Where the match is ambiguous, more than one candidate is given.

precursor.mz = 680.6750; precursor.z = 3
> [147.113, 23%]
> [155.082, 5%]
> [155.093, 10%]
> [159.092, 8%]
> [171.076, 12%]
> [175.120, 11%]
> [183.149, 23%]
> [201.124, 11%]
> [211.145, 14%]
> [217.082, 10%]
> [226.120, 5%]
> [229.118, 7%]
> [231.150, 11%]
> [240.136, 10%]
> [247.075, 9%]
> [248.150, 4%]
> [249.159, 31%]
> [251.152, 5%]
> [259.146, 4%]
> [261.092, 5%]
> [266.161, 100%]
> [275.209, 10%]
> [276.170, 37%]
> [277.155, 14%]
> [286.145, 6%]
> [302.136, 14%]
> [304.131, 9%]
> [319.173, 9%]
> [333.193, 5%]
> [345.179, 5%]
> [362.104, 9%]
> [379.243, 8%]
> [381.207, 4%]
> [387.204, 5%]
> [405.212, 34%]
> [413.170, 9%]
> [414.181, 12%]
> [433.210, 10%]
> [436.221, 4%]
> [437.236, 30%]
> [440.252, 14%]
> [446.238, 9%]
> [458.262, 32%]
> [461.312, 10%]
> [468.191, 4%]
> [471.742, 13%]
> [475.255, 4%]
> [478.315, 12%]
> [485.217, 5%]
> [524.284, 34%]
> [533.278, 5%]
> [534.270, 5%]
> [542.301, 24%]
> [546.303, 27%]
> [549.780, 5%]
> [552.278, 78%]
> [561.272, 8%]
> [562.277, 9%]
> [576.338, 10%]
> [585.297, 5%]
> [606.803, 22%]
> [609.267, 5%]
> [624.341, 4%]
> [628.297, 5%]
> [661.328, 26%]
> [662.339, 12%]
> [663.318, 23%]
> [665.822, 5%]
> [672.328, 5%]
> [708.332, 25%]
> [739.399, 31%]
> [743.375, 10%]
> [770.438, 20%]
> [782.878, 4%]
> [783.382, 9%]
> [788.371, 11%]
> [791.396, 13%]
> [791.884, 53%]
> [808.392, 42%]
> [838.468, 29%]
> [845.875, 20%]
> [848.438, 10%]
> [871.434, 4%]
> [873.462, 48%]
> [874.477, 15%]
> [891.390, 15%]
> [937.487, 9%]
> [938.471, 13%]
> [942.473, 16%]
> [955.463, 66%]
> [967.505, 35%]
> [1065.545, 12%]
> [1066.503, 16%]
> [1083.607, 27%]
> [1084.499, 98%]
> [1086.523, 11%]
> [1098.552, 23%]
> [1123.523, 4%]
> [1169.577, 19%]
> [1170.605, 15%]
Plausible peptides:
1. TDKLPGMQAMEVYDSVKK | firm
Modifications: none
Molecular formula: C88H146N22O29S2
Theoretical neutral mass: 2039.0067 Da
Precursor error: -1.8 ppm
Bond coverage: 13 of 17
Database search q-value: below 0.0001
Residues the ladder does not order: T1-D2, P5-M7, S15-V16
Labelled peaks: y1 = 147.113, b2 = 217.082, y2 = 275.209, int. DSV = 302.136, b3 = 345.179, int. PGMQ = 414.181, b8^2 = 436.221, b4-H2O = 440.252, b4 = 458.262, y4 = 461.312, b9^2 = 471.742, y8-H2O^2 = 475.255, int. PGMQA = 485.217, y9^2 = 549.780, y5 = 576.338, y10^2 = 585.297, y6 = 739.399, b7 = 743.375, y14-H2O^2 = 782.878, y14^2 = 791.884, y7 = 838.468, b8 = 871.434, b9 = 942.473, y8 = 967.505, y9 = 1098.552, y10 = 1169.577

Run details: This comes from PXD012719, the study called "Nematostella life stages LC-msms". The sample originates from Nematostella vectensis. The sample was digested using trypsin. Mass spectrometer: Q Exactive. Fragmentation method: HCD.